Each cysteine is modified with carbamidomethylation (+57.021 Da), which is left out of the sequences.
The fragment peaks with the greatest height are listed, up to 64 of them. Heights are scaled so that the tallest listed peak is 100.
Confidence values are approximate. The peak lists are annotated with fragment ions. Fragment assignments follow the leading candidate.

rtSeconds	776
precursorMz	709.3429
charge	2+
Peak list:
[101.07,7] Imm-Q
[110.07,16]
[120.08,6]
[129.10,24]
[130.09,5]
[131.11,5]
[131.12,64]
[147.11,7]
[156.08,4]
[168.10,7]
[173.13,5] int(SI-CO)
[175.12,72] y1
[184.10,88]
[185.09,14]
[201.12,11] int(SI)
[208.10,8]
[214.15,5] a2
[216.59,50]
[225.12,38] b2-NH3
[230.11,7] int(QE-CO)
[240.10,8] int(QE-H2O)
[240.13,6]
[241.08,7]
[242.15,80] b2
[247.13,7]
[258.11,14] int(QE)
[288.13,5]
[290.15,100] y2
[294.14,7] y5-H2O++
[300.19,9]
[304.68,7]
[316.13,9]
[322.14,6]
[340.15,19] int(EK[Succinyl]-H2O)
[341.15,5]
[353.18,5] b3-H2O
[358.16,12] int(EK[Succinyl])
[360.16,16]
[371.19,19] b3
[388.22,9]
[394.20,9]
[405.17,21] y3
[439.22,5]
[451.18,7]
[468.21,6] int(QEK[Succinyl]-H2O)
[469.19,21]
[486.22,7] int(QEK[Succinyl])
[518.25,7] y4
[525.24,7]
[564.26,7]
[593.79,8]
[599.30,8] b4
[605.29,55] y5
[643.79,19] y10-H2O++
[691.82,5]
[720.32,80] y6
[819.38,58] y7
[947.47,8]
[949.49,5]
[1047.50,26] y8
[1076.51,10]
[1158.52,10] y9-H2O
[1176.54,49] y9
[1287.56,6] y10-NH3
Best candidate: IQEK[Succinyl]VDSIDDR
Conf.: 99%
Modifications: succinylation on K4
Monoisotopic mass: 1416.6733 Da
Mass error: -1.4 ppm
Bonds covered: 9 of 10
Protein: Spectrin beta chain, non-erythrocytic 1 (Sptbn1, Q62261)
Protein positions: 1246-1256
Species: Mus musculus
Stretches of unproven order: I1-Q2

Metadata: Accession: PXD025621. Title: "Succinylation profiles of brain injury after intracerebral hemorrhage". The specimen is from Mus musculus. Sample conditions: strain: C57BL/6; material: brain tissue; treatment: sham (saline injection); time: 3 days after surgery; extract: succinyllysine-enriched peptides. The digest was prepared with trypsin. MS instrument: Q Exactive HF | fragmentation: HCD.